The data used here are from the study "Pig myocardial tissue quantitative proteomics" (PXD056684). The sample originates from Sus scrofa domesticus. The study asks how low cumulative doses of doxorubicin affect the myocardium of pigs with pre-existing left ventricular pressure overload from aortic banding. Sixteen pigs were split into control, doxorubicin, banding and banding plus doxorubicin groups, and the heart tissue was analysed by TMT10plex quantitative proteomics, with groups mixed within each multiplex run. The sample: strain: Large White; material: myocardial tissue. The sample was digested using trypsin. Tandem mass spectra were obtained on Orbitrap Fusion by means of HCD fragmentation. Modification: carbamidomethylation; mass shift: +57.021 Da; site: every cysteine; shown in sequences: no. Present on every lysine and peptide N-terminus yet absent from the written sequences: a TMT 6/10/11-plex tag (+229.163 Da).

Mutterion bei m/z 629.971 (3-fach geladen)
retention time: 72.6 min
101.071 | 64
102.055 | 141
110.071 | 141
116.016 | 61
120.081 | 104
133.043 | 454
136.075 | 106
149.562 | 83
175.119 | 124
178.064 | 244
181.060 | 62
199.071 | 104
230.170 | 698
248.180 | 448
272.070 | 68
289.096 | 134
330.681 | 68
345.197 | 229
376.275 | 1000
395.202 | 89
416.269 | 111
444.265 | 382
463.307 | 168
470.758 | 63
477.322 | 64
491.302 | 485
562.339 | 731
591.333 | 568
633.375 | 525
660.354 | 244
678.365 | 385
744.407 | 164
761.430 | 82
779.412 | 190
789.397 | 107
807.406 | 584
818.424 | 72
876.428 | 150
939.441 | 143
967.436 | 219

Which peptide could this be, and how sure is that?
DVFSECCQAADK (99%)

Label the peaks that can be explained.
376.275 = y1 +K | 491.302 = y2 +D | 562.339 = y3 +A | 633.375 = y4 +A | 761.430 = y5 +Q | 345.197 = b1 +D | 444.265 = b2 +V | 591.333 = b3 +F | 678.365 = b4 +S | 807.406 = b5 +E | 967.436 = b6 +C | 744.407 = y5-NH3 | 660.354 = b4-H2O | 789.397 = b5-H2O | 416.269 = a2 | 779.412 = a5 | 939.441 = a6 | 289.096 = internal-CQ | 101.071 = imm. Q | 102.055 = imm. E | 120.081 = imm. F | 133.043 = imm. C(cam) | 230.170 = whole tag

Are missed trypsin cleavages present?
No missed cleavages.

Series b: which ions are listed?
b1, b2, b3, b4, b5 and b6.

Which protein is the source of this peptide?
Albumin (ALB, P08835), residues 186 to 197; number of other genes with the same peptide: 26.

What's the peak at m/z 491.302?
That peak, m/z 491.302, is y2: the last 2 residues (DK), charge 1+.